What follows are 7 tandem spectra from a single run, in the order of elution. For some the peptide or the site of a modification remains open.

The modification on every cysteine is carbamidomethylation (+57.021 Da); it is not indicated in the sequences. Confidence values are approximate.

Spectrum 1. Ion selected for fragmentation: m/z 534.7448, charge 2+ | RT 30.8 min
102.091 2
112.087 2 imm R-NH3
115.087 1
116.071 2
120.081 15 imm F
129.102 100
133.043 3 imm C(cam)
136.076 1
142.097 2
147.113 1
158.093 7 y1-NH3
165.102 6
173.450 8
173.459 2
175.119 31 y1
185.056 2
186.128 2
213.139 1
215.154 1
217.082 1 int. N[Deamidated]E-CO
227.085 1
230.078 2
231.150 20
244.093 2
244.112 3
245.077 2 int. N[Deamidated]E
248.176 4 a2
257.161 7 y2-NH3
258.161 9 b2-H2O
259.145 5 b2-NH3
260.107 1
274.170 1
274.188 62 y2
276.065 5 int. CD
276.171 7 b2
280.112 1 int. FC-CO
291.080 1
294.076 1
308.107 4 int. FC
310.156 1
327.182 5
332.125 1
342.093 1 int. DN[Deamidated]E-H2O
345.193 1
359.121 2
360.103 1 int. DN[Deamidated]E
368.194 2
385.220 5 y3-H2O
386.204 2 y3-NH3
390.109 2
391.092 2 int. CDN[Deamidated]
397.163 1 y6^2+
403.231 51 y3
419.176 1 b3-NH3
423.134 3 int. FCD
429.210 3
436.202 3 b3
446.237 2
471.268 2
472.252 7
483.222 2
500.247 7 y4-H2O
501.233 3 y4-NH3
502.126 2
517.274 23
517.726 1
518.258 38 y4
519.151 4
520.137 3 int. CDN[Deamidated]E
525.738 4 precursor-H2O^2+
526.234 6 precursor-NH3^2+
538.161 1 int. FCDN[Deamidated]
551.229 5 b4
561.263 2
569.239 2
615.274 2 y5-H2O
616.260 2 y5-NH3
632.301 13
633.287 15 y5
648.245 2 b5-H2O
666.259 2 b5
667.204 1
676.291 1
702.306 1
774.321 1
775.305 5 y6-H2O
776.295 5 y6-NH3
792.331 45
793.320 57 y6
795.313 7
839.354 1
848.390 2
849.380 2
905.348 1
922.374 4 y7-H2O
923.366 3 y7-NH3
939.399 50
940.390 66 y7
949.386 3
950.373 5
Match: KFCDN[Deamidated]EVR
Conf.: 0.99
Calculated monoisotopic mass: 1067.4706 Da | Protein's organism: Fusobacterium nucleatum | Order taken from the database: none

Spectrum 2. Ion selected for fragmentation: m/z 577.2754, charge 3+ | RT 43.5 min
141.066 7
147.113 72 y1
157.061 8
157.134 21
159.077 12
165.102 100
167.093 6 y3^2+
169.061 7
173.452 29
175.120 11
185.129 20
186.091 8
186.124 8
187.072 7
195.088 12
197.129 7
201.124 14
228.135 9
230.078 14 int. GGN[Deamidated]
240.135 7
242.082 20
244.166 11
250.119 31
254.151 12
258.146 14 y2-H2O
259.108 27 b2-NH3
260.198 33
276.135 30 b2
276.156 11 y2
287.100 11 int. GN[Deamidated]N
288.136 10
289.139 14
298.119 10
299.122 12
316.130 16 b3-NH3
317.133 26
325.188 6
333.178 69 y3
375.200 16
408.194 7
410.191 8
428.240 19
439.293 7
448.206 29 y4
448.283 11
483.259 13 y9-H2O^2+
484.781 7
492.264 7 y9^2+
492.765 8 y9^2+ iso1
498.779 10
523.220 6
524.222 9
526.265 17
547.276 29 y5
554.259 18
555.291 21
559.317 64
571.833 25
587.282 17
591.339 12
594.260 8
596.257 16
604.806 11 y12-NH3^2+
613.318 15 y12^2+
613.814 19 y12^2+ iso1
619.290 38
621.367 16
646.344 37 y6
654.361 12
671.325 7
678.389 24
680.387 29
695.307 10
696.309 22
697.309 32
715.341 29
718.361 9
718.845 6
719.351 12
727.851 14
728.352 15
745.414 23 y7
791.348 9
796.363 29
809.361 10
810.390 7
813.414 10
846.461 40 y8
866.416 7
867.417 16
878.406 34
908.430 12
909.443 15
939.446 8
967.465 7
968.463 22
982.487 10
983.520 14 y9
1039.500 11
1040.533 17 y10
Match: FQGGN[Deamidated]NAGHTVVVDGEK
Conf.: 0.75
Also possible: FQGGNN[Deamidated]AGHTVVVDGEK (0.20)
Protein's organism: Fusobacterium nucleatum

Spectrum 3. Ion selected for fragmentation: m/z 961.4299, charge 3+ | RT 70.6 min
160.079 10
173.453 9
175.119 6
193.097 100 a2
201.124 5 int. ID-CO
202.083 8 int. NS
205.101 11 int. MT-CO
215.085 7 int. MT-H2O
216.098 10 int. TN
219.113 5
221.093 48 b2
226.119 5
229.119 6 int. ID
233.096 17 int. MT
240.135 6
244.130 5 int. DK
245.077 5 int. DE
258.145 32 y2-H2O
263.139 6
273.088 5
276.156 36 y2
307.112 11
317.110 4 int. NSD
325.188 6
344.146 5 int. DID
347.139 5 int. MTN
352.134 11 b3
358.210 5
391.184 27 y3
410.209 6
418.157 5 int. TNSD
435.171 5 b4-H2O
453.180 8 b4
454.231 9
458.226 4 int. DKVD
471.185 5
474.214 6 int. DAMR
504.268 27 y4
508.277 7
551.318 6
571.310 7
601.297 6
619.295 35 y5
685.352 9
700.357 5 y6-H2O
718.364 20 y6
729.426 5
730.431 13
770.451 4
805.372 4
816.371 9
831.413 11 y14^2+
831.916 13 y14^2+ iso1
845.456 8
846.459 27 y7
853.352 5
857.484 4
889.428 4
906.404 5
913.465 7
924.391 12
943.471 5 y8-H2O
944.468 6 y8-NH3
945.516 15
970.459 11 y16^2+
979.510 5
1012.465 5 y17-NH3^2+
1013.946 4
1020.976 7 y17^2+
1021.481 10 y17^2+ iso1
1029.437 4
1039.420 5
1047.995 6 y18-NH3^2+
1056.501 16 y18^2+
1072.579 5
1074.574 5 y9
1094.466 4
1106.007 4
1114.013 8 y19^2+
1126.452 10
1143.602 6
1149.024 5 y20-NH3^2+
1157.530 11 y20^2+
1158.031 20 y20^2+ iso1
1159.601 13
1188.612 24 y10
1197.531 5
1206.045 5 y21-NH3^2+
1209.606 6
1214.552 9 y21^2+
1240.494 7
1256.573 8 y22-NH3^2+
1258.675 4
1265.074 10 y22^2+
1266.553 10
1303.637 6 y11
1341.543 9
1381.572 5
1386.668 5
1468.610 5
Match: GYMTNSDATYDAMRN[Deamidated]NIDKVDIDEK at M+2
Conf.: 0.75
Also possible: GYMTNSDATYDAMRNN[Deamidated]IDKVDIDEK at M+2 (0.10)
Protein's organism: Fusobacterium nucleatum

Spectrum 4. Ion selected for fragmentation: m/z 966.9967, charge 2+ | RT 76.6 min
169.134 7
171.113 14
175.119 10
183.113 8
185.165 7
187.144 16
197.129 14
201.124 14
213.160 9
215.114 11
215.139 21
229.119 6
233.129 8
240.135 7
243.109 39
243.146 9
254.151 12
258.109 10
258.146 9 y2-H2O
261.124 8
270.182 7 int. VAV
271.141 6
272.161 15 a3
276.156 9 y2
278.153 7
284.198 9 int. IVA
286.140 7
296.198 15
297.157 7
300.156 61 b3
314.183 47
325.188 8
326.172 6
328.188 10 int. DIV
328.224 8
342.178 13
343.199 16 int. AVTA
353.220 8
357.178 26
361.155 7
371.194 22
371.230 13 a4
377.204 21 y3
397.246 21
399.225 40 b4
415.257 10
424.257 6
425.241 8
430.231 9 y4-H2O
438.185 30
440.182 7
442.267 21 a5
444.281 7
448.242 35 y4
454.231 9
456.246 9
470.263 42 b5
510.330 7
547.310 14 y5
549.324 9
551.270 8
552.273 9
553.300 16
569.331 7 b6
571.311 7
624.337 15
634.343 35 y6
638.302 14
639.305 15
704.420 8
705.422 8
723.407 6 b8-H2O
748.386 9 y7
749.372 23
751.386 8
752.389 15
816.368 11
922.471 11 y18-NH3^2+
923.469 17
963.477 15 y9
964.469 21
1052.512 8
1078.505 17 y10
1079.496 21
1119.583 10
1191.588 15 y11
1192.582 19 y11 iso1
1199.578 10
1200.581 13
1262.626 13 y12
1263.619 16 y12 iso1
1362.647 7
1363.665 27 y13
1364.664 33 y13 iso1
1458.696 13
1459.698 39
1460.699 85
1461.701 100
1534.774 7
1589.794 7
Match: ADIVAVTAIDSQNSVATEK at M+1
Conf.: 0.55
Also possible: ADIVAVTAIDSQN[Deamidated]SVATEK (0.30)
Protein's organism: Fusobacterium nucleatum

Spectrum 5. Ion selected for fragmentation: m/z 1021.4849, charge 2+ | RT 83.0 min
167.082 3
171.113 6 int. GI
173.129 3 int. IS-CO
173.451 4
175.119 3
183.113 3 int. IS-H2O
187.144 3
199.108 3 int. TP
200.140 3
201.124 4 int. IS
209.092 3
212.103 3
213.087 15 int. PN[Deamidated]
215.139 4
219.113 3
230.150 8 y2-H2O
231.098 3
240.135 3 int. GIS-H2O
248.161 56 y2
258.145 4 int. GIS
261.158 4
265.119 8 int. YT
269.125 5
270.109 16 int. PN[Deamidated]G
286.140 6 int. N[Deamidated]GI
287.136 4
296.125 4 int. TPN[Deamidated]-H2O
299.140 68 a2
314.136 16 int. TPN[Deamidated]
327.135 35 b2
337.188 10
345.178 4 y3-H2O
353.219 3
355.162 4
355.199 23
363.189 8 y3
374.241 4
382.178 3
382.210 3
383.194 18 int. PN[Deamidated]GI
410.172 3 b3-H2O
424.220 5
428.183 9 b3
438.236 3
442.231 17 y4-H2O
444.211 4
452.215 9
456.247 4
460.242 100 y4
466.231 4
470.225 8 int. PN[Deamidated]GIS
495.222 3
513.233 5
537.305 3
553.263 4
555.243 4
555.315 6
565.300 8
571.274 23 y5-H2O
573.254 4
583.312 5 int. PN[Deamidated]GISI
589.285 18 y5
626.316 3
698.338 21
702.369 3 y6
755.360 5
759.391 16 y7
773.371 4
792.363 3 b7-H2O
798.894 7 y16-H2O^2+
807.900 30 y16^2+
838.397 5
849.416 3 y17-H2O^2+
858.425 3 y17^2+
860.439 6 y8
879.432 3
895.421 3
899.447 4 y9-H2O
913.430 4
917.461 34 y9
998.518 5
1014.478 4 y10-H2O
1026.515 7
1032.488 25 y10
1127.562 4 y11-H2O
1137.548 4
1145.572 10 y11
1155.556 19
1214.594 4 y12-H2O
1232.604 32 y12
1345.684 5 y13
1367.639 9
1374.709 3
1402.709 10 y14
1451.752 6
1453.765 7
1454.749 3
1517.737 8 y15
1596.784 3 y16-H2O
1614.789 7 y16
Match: YYTPN[Deamidated]GISIDGTGIEPDTK
Conf.: 0.99
Calculated monoisotopic mass: 2040.9528 Da | Protein's organism: Fusobacterium nucleatum | Order taken from the database: T18-K19

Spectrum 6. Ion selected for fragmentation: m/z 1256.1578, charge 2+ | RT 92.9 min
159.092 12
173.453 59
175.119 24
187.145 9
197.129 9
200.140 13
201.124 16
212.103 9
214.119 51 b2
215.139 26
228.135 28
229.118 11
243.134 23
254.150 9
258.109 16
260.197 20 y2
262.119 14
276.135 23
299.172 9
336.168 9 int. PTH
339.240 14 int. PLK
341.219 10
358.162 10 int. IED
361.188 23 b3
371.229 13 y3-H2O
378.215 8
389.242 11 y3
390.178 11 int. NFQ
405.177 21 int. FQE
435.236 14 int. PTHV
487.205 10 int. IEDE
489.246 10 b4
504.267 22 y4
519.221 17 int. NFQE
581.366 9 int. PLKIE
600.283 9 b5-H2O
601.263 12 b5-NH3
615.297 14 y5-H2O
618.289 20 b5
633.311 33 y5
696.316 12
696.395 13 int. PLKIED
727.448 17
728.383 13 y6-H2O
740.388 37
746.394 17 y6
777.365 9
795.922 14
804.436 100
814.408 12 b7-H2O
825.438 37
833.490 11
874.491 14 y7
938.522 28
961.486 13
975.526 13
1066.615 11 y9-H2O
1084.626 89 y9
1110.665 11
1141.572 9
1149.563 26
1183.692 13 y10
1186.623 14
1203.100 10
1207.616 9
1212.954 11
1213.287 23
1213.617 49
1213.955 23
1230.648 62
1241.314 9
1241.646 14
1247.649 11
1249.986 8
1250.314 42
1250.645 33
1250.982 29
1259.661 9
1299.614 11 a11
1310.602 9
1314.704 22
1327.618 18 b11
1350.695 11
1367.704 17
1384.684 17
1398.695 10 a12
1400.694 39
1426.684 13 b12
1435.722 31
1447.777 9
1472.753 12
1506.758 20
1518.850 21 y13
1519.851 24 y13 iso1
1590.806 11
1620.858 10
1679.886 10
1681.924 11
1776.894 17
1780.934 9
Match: VNFQELTCPTHVPLKIEDEIK at M+1
Conf.: 0.50
Also possible: VNFQELTCPTHVPIKIEDEIK at M+1 (0.50)

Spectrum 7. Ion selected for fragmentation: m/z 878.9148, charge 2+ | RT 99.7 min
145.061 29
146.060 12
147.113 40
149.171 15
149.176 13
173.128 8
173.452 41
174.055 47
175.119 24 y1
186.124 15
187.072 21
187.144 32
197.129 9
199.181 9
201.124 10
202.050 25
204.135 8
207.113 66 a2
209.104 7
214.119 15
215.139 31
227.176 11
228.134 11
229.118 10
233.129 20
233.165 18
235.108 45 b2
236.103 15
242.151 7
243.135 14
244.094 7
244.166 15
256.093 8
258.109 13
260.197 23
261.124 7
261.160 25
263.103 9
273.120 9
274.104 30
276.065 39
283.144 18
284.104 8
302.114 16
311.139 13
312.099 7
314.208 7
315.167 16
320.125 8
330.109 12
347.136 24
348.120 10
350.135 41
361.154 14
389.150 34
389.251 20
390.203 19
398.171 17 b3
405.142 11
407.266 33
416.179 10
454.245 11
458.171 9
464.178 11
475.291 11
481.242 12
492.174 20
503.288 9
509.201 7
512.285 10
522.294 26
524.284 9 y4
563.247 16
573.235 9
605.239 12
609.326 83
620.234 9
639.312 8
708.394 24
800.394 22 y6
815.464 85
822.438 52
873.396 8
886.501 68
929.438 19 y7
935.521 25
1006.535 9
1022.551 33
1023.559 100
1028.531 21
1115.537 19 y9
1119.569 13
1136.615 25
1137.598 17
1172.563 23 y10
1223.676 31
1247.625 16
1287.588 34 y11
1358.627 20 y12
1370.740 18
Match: SFYAN[Deamidated]GSVEFETTFR at M+1
Conf.: 0.85
Calculated monoisotopic mass: 1754.7788 Da | Protein's organism: Fusobacterium nucleatum | Order taken from the database: S1-F2, S7-V8, F10-E11, T12-F14

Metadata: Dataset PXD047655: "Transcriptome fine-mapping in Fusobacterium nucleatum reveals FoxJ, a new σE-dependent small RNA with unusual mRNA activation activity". The sample is from Fusobacterium nucleatum subsp. nucleatum ATCC 23726. Sample conditions: strain: ATCC 23726; material: cells; genome: NZ_CP028109.1. Peptides were produced with trypsin as the protease. Recorded with HCD fragmentation (instrument: Orbitrap Fusion).